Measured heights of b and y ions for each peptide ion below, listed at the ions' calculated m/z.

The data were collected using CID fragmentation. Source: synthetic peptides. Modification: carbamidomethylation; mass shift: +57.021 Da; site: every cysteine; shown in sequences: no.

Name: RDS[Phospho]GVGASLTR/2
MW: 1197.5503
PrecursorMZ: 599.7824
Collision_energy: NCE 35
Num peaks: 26
175.119 6 y1
272.135 51 b2
274.164 1 y5++
276.167 9 y2
298.115 1 b5++
302.674 1 y6++
352.208 1 y7++
389.251 5 y3
439.134 10 b3
462.203 1 b9++
464.218 2 y9++
476.283 24 y4
496.155 10 b4
512.727 5 b10++
521.732 3 y10++
547.320 9 y5
604.341 7 y6
652.245 6 b6
703.410 6 y7
723.282 13 b7
760.431 100 y8
810.314 3 b8
923.398 3 b9
927.430 49 y9
1024.446 4 b10
1042.456 3 y10

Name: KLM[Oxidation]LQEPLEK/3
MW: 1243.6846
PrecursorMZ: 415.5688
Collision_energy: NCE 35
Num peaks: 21
147.113 4 y1
195.114 1 b3++
242.186 10 b2
243.650 50 y4++
251.657 3 b4++
276.155 4 y2
308.171 3 y5++
315.686 52 b5++
372.200 19 y6++
380.207 83 b6++
389.222 38 b3
428.742 12 y7++
485.276 4 b8++
486.292 100 y4
502.306 32 b4
549.797 7 b9++
558.802 2 y9++
615.335 55 y5
630.364 16 b5
743.393 3 y6
759.407 16 b6

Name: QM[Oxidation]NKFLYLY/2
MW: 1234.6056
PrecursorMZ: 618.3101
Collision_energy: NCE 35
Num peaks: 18
182.081 5 y1
276.101 2 b2
295.165 24 y2
389.699 1 b6++
390.144 8 b3
423.742 2 y6++
458.229 9 y3
471.231 23 b7++
527.773 100 b8++
554.281 2 y8++
571.313 3 y4
665.308 3 b5
718.381 2 y5
778.392 10 b6
846.476 9 y6
941.455 25 b7
960.519 7 y7
1054.539 4 b8

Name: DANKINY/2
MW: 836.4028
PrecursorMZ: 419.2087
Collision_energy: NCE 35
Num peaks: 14
182.081 64 y1
187.071 33 b2
269.155 1 y4++
296.124 34 y2
301.114 4 b3
326.177 2 y5++
328.672 7 b6++
361.695 6 y6++
409.208 10 y3
429.209 12 b4
537.303 19 y4
542.293 32 b5
651.346 89 y5
656.336 100 b6

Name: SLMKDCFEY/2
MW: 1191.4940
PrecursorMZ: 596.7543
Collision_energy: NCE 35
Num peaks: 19
182.081 20 y1
201.123 14 b2
311.124 7 y2
332.164 7 b3
431.176 1 y6++
441.696 4 b7++
458.192 5 y3
460.259 6 b4
496.696 21 y7++
506.217 65 b8++
553.238 3 y8++
575.286 5 b5
618.223 3 y4
733.250 8 y5
735.316 12 b6
861.345 21 y6
882.385 33 b7
992.385 59 y7
1011.427 100 b8

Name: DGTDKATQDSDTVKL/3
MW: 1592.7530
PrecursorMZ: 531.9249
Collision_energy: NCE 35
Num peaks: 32
173.056 6 b2
230.660 7 y4++
260.197 21 y2
274.103 8 b3
331.690 7 y6++
345.159 5 b7++
359.265 9 y3
389.130 16 b4
409.188 11 b8++
453.232 22 y8++
460.313 37 y4
466.701 19 b9++
503.756 16 y9++
510.217 27 b10++
517.225 9 b5
567.731 13 b11++
575.340 34 y5
588.262 6 b6
603.322 10 y11++
618.255 21 b12++
660.836 48 y12++
662.372 31 y6
667.789 28 b13++
689.310 14 b7
711.360 46 y13++
731.836 100 b14++
739.870 6 y14++
777.399 53 y7
817.369 9 b8
905.457 3 y8
932.396 3 b9
1334.571 8 b13